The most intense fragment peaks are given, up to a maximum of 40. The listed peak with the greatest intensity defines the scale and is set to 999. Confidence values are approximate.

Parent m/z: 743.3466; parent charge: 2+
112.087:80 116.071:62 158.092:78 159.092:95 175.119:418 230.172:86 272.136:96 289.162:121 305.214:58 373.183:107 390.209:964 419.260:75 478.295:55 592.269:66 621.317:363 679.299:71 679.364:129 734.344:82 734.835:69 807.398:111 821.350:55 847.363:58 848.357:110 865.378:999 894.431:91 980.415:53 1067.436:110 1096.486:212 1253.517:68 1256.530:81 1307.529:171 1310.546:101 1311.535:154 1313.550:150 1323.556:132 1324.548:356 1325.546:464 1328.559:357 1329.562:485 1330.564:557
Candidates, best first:
  [+304.2071]-NSDWSSDTNR | 99%
Mods: a TMTpro tag on the N-terminus | Molecular formula: C54[13C]7H93N17[15N]2O24 | Mass error: -2.0 ppm | Intensity explained: 57% | Backbone bonds with an ion: 8 of 9 | From protein: RNA-binding protein 6 (RBM6, P78332) | Species: Homo sapiens | Observed mass: 1484.679 Da
Assigned peaks:
112.087 80 immonium R-NH3
116.071 62 ?
158.092 78 y(1)-NH3
159.092 95 immonium W
175.119 418 y(1)
230.172 86 ?
272.136 96 y(2)-NH3
289.162 121 y(2)
305.214 58 whole tag
373.183 107 y(3)-NH3
390.209 964 y(3)
419.260 75 b(1)
478.295 55 a(2)
592.269 66 y(5)
621.317 363 b(3)
679.299 71 y(6)
679.364 129 ?
734.344 82 parent-H2O++
734.835 69 parent-NH3++
807.398 111 b(4)
821.350 55 ?
847.363 58 y(7)-H2O
848.357 110 y(7)-NH3
865.378 999 y(7)
894.431 91 b(5)
980.415 53 y(8)
1067.436 110 y(9)
1096.486 212 b(7)
1253.517 68 ?
1256.530 81 ?
1307.529 171 ?
1310.546 101 ?
1311.535 154 ?
1313.550 150 ?
1323.556 132 ?
1324.548 356 ?
1325.546 464 ?
1328.559 357 ?
1329.562 485 ?
1330.564 557 ?

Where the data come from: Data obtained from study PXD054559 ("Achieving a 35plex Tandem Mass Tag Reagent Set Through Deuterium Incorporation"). organism=Homo sapiens. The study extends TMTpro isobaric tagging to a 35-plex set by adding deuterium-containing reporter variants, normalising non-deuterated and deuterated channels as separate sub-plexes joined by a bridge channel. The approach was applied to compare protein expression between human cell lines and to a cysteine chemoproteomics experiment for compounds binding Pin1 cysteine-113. The sample: material: cells. Cleaved with trypsin. The method of fragmentation was HCD.